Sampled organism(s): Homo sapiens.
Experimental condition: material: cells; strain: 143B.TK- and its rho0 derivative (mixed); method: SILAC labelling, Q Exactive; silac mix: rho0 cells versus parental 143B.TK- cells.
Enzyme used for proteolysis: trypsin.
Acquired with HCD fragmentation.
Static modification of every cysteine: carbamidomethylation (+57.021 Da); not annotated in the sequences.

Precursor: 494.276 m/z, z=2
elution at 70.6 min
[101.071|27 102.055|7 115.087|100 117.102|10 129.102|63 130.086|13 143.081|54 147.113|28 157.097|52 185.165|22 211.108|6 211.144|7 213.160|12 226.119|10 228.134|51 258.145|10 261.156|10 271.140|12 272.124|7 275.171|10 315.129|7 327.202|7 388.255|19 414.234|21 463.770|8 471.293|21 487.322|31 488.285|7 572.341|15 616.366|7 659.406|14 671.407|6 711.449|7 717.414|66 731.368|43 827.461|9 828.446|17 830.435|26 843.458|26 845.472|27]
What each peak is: 115.09 [a1], 717.41 [y6], 129.10 [y1-H2O], 143.08 [b1], 487.32 [y4], 147.11 [y1], 101.07 [Imm-Q], 845.47 [y7], 185.17 [int VL-CO], 414.23 [y7-H2O 2+], 388.26 [y3], 828.45 [y7-NH3], 130.09 [y1-NH3], 271.14 [b2], 213.16 [int VL], 275.17 [y2], 258.15 [y2-NH3], 827.46 [y7-H2O], 616.37 [y5], 102.06 [Imm-E]
Match: (+43.01)-VQTEVLQK
Confidence: 99%
Other possibilities: none close
Elemental formula: C42H74N12O15
Monoisotopic mass: 986.5397 Da
Source protein: Probable rRNA-processing protein EBP2 (EBNA1BP2, Q99848)
Location: 180-187
Species: Homo sapiens
Precursor neutral mass: 986.537 Da
Order not fixed by the main ion series: none